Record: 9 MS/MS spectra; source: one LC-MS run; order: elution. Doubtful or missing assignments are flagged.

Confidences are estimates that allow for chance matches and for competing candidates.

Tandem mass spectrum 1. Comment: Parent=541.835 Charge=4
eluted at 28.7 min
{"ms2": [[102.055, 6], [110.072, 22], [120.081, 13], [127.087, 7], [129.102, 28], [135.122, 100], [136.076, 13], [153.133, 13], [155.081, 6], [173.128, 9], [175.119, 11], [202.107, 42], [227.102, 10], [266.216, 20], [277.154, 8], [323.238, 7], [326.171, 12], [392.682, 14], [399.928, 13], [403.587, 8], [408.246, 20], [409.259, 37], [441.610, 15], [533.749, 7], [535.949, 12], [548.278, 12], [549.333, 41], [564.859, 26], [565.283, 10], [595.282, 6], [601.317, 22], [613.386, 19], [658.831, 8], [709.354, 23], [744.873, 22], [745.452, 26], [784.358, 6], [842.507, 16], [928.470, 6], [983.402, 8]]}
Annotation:
* 102.055 = imm(E)
* 135.122 = y1-H2O
* 153.133 = y1
* 323.238 = y3
* 326.171 = internal-VPE
* 409.259 = b11+++
* 441.610 = b12+++
* 549.333 = y5
* 564.859 = b10++
* 613.386 = b11++
* 745.452 = y7
* 842.507 = y8
Best hit: K(+6)VVTK(+6)PK(+6)EEAPPPPVPEVAK(+6) (good)
Modified residues: a heavy SILAC label on K1, a heavy SILAC label on K5, a heavy SILAC label on K7 and a heavy SILAC label on K20
Molecular formula: C75[13C]24H166N24O28
Calculated monoisotopic mass: 2163.3109 Da
Intensity explained: 45%
Bond coverage: 7 of 19
Taxon: Mus musculus
Precursor neutral mass: 2163.311 Da

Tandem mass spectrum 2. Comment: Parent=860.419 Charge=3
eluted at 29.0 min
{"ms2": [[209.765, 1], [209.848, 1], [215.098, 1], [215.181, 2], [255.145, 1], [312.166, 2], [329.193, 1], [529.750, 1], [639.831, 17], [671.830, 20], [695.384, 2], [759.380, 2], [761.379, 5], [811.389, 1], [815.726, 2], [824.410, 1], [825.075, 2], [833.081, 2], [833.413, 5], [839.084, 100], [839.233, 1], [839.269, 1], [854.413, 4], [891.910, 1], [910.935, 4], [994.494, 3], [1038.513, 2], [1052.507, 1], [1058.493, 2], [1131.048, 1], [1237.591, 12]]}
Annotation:
* 255.145 = y2-NH3
* 312.166 = y3-NH3
* 329.193 = y3
* 529.750 = y10++
* 639.831 = y13-CH4SO++
* 671.830 = y13++
* 695.384 = y7-CH4SO
* 759.380 = y7
* 761.379 = b17++
* 839.084 = precursor-CH4SO+++
* 854.413 = precursor-H2O+++
* 891.910 = y18++
* 910.935 = b20++
* 994.494 = y10-CH4SO
* 1052.507 = b23++
* 1058.493 = y10
* 1237.591 = b14
Best hit: GSTGPAGIRGPNGDAGRP(ox)GEP(ox)GLM(ox)GPR (speculative)
Precursor neutral mass: 2578.235 Da

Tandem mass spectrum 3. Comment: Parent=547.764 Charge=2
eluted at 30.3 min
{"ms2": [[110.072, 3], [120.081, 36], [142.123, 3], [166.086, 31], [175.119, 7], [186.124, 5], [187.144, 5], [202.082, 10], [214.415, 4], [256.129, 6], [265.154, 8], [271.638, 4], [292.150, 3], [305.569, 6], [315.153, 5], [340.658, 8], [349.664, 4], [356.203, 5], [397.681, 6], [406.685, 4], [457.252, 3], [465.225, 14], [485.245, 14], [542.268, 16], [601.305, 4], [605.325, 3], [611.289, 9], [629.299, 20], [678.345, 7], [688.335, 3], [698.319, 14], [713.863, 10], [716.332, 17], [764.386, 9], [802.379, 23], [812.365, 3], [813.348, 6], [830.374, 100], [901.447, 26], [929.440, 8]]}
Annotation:
* 120.081 = imm(F)
* 166.086 = y1
* 202.082 = internal-SN
* 265.154 = y2
* 271.638 = b6++
* 315.153 = b7++
* 349.664 = b8-H2O++
* 356.203 = b4
* 406.685 = b9-H2O++
* 457.252 = a5
* 465.225 = b10++
* 485.245 = b5
* 542.268 = b6
* 601.305 = a7
* 611.289 = b7-H2O
* 629.299 = b7
* 688.335 = a8
* 698.319 = b8-H2O
* 716.332 = b8
* 802.379 = a9
* 812.365 = b9-H2O
* 813.348 = b9-NH3
* 830.374 = b9
* 901.447 = a10
* 929.440 = b10
Best hit: RAGAEGSSNVF (firm)
Modified residues: none
Molecular formula: C45H71N15O17
Calculated monoisotopic mass: 1093.5152 Da
Intensity explained: 82%
Bond coverage: 7 of 10
Taxon: Mus musculus
Precursor neutral mass: 1093.513 Da
Cleavage: one end was not made by the enzyme

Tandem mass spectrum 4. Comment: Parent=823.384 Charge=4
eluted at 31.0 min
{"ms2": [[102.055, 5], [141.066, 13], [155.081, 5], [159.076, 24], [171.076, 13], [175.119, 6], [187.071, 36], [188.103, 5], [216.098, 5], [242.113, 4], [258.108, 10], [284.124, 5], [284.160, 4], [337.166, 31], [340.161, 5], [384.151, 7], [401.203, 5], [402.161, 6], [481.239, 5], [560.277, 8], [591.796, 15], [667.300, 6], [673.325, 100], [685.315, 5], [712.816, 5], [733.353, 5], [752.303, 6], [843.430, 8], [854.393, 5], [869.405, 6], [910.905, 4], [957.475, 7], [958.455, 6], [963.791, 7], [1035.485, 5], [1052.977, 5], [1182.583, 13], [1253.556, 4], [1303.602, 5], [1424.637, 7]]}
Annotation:
* 102.055 = imm(E)
* 155.081 = internal-GP
* 159.076 = a2
* 171.076 = internal-P(ox)G
* 175.119 = y1
* 187.071 = b2
* 216.098 = internal-AGS
* 242.113 = internal-GSP
* 258.108 = b3
* 284.124 = internal-PGE
* 284.160 = internal-P(ox)GI
* 337.166 = y7++
* 340.161 = internal-PGAN
* 384.151 = b5-H2O
* 402.161 = b5
* 560.277 = y6
* 591.796 = y13++
* 667.300 = b8-H2O
* 673.325 = y7
* 685.315 = b8
* 733.353 = y16++
* 843.430 = y9
* 869.405 = y28+++
* 957.475 = y10
* 963.791 = y31+++
* 1035.485 = y34+++
* 1182.583 = y13
* 1303.602 = y28++
Best hit: GEAGSP(ox)GIP(ox)GPKGEDGKDGSPGEPGANGLP(ox)GAAGER (speculative)
Precursor neutral mass: 3289.507 Da

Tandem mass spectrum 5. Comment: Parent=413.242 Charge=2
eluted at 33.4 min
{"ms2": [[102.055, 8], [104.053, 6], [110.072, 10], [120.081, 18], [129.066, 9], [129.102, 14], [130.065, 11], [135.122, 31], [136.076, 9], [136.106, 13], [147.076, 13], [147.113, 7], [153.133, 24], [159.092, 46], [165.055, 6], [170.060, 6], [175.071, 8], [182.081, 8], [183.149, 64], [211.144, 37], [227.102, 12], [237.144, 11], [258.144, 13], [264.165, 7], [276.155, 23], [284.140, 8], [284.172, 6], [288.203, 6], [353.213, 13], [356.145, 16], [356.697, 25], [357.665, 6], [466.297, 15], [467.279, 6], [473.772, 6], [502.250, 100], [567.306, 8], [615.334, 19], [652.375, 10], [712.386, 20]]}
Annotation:
* 102.055 = imm(E)
* 129.102 = y1-H2O
* 147.113 = y1
* 183.149 = a2
* 211.144 = b2
* 227.102 = internal-PE
* 258.144 = y2-H2O
* 276.155 = y2
* 356.145 = internal-PEE
* 356.697 = y6++
* 502.250 = y4
* 615.334 = y5
* 712.386 = y6
Best hit: LPLPEEK (firm)
Modified residues: none
Molecular formula: C38H64N8O12
Calculated monoisotopic mass: 824.4644 Da
Intensity explained: 53%
Bond coverage: 5 of 6
Taxon: Mus musculus
Precursor neutral mass: 824.469 Da
Cleavage: one end was not made by the enzyme

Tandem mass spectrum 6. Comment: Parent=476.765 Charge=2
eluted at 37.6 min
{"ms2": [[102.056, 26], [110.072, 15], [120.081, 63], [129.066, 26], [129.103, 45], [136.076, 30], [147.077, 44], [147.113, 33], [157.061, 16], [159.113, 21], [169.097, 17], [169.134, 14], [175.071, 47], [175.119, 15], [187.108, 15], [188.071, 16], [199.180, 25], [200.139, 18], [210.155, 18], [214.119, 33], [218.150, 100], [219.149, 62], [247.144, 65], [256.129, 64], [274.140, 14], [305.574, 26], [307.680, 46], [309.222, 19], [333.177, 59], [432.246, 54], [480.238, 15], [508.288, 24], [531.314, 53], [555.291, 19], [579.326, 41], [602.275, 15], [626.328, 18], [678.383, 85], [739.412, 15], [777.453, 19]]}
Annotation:
* 120.081 = imm(F)
* 129.103 = y1-H2O
* 147.077 = a2
* 147.113 = y1
* 157.061 = b2-H2O
* 159.113 = internal-SV-CO
* 169.097 = internal-SV-H2O
* 175.071 = b2
* 187.108 = internal-SV
* 200.139 = y2-H2O
* 218.150 = y2
* 219.149 = internal-VF-CO
* 247.144 = internal-VF
* 256.129 = b3-H2O
* 274.140 = b3
* 333.177 = y3
* 432.246 = y4
* 531.314 = y5
* 678.383 = y6
* 777.453 = y7
Best hit: SSVFVVDAK with an M+1 precursor (good)
Modified residues: none
Molecular formula: C43H70N10O14
Calculated monoisotopic mass: 950.5073 Da
Intensity explained: 66%
Bond coverage: 7 of 8
Precursor neutral mass: 951.515 Da (M+1 peak)

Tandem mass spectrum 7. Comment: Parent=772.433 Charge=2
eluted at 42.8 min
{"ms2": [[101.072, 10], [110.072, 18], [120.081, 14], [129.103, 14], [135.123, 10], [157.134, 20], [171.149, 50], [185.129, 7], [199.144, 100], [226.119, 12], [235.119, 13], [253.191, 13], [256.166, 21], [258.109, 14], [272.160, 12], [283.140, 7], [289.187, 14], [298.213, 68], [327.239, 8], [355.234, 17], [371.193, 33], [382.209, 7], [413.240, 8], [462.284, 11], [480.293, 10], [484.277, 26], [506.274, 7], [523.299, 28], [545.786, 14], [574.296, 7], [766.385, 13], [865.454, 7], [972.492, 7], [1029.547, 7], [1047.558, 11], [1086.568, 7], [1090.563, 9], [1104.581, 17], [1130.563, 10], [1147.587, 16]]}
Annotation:
* 110.072 = imm(H)
* 135.123 = y1-H2O
* 157.134 = a2
* 185.129 = b2
* 298.213 = b3
* 545.786 = y9++
* 574.296 = y10++
* 1090.563 = y9
* 1130.563 = y10-NH3
* 1147.587 = y10
Best hit: IALVGLEVWTHGDK(+6) (tentative)
Precursor neutral mass: 1542.851 Da

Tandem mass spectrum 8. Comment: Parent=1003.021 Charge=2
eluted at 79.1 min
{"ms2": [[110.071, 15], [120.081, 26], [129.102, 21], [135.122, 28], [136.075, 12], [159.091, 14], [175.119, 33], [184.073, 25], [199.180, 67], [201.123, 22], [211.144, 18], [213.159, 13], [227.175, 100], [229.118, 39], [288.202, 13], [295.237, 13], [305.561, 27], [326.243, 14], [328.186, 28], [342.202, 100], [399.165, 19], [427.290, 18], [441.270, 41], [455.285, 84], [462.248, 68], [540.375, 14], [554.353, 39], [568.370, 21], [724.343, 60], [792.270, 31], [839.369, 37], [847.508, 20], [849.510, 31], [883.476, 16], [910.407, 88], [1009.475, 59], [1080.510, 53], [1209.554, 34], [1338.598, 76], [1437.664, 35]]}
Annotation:
* 120.081 = imm(F)
* 175.119 = y1
* 199.180 = a2
* 201.123 = internal-LD-CO
* 213.159 = internal-LV
* 227.175 = b2
* 229.118 = internal-LD
* 288.202 = y2
* 328.186 = internal-DLV
* 342.202 = internal-LLD
* 427.290 = a4
* 441.270 = internal-LDLV
* 455.285 = b4
* 462.248 = y4
* 540.375 = a5
* 568.370 = b5
* 724.343 = y6
* 839.369 = y7
* 910.407 = y8
* 1009.475 = y9
* 1080.510 = y10
* 1209.554 = y11
* 1338.598 = y12
* 1437.664 = y13
Best hit: ILLDLVEEAVADFDACIR (firm)
Modified residues: none
Molecular formula: C89H145N21O29S
Calculated monoisotopic mass: 2004.0238 Da
Intensity explained: 77%
Bond coverage: 13 of 17
Precursor neutral mass: 2004.027 Da

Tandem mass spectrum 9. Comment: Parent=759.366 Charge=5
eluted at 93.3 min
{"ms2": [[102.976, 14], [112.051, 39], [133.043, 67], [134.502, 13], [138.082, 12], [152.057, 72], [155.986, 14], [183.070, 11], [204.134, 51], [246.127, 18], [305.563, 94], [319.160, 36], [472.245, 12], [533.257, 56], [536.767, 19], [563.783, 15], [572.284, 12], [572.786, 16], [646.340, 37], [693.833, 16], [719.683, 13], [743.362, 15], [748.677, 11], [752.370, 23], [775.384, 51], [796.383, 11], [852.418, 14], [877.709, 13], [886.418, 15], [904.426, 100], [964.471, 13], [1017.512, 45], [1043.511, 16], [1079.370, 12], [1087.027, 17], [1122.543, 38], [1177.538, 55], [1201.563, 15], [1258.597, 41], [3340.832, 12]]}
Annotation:
* 133.043 = imm(C(cam))
* 204.134 = y2
* 319.160 = y3
* 472.245 = b8++
* 533.257 = y5
* 536.767 = b9++
* 572.284 = b10++
* 572.786 = b10++ M+1
* 646.340 = y6
* 693.833 = b13-H2O++
* 743.362 = b14-H2O++
* 752.370 = b14++
* 775.384 = y7
* 852.418 = b16++
* 886.418 = y8-H2O
* 904.426 = y8
* 964.471 = b18++
* 1017.512 = y9
* 1043.511 = b20++
* 1087.027 = b21++
* 1122.543 = b22++
* 1177.538 = y10
* 1201.563 = b24++
* 1258.597 = b25++
Best hit: KRVDVEESEASSSVSISHSASATGNVC(cam)IEEIDVDGK with an M+1 precursor (firm)
Modified residues: carbamidomethylation on C27
Molecular formula: C154H255N45O64S
Calculated monoisotopic mass: 3790.7803 Da
Intensity explained: 67%
Bond coverage: 19 of 35
Taxon: Mus musculus
Precursor neutral mass: 3791.794 Da (M+1 peak)

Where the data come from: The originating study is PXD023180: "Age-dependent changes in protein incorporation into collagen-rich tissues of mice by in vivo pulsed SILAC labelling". The sample was taken from Mus musculus. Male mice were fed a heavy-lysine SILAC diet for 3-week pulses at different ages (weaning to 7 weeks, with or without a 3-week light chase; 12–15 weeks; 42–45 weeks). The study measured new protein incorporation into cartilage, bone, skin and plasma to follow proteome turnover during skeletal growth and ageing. Recorded for this sample: treatment: pulsed SILAC heavy lysine diet. For digestion, trypsin was used. The spectra were recorded with HCD fragmentation.